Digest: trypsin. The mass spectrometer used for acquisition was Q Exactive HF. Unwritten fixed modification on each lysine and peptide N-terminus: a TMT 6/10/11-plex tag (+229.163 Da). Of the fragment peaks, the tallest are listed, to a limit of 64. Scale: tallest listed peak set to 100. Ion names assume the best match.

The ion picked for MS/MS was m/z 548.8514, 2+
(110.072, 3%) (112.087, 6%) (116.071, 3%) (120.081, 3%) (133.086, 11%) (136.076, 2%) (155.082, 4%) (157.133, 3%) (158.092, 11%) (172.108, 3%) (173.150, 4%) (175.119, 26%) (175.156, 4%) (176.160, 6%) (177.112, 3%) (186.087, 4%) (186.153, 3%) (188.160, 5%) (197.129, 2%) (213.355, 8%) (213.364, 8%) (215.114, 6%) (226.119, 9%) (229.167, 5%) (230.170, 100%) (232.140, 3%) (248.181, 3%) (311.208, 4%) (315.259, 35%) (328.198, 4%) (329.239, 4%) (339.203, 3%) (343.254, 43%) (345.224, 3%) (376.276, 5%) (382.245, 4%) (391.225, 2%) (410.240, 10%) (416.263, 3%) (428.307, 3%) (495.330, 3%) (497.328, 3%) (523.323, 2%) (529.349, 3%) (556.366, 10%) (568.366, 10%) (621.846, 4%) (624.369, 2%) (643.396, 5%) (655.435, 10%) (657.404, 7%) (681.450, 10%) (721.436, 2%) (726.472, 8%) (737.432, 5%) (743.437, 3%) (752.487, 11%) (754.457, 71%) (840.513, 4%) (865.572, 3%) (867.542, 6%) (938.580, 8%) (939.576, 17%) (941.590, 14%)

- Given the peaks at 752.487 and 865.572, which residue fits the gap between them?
  Measured gap 113.085 versus residue mass 113.084: a match to leucine or isoleucine (L/I).

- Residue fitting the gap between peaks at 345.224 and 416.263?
  Spacing 71.039 -> alanine (A), residue mass 71.037.

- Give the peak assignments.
  175.119 y1 +R, 232.140 y2 +G, 345.224 y3 +L, 416.263 y4 +A, 529.349 y5 +L, 657.404 y7 +GA, 754.457 y8 +P, 343.254 b1 +L, 497.328 b3 +PG, 568.366 b4 +A, 681.450 b5 +L, 752.487 b6 +A, 865.572 b7 +L, 158.092 y1-NH3, 215.114 y2-NH3, 328.198 y3-NH3, 737.432 y8-NH3, 315.259 a1, 155.082 int PG, 226.119 int PGA, 339.203 int PGAL, 410.240 int PGALA, 523.323 int PGALAL, 112.087 imm. R-NH3, 230.170 cleaved tag

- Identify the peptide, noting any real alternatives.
    LPGALALGR [0.99]

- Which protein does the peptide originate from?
  Proline rich basic protein 1 (PROB1, F6PI64), residues 736 to 744.